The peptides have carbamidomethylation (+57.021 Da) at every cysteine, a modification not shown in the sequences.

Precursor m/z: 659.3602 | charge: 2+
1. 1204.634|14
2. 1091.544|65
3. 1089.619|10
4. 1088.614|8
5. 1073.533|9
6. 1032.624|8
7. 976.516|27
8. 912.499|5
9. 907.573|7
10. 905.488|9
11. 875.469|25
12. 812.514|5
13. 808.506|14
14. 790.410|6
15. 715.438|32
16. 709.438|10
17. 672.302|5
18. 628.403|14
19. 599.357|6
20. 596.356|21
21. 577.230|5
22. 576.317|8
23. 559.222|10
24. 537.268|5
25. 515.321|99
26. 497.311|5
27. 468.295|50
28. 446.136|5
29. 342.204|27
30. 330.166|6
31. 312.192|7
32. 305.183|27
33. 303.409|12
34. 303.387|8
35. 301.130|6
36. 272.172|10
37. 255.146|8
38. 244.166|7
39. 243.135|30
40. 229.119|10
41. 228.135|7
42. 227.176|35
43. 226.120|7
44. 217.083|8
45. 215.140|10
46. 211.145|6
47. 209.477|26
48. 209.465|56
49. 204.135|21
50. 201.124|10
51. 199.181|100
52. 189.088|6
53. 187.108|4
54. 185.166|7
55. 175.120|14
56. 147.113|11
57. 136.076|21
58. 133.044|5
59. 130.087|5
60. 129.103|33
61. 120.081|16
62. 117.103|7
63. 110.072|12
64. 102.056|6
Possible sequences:
  ILDTCSLPLTGK | very strong
Calculated monoisotopic mass: 1316.7010 Da | Precursor error: +3.7 ppm | Intensity explained: 59% | Measured neutral mass: 1316.706 Da
Annotated peaks: 129.103 -> y1-H2O, 130.087 -> y1-NH3, 133.044 -> Imm-C(cam), 147.113 -> y1, 187.108 -> y2-NH3, 189.088 -> int(DT-CO), 199.181 -> a2, 201.124 -> int(SL), 204.135 -> y2, 211.145 -> int(LP), 215.140 -> int(LT), 217.083 -> int(DT), 227.176 -> b2, 229.119 -> int(LD), 305.183 -> y3, 312.192 -> int(PLT), 330.166 -> int(LDT), 342.204 -> b3, 497.311 -> y5-H2O, 515.321 -> y5, 537.268 -> y10-H2O++, 628.403 -> y6, 672.302 -> b6-H2O, 715.438 -> y7, 875.469 -> y8, 976.516 -> y9, 1073.533 -> y10-H2O, 1091.544 -> y10, 1204.634 -> y11

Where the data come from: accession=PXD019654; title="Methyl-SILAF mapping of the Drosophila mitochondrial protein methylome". In terms of species, the sample is from Drosophila melanogaster. Protease for the digest: trypsin. The experiment used HCD for fragmentation.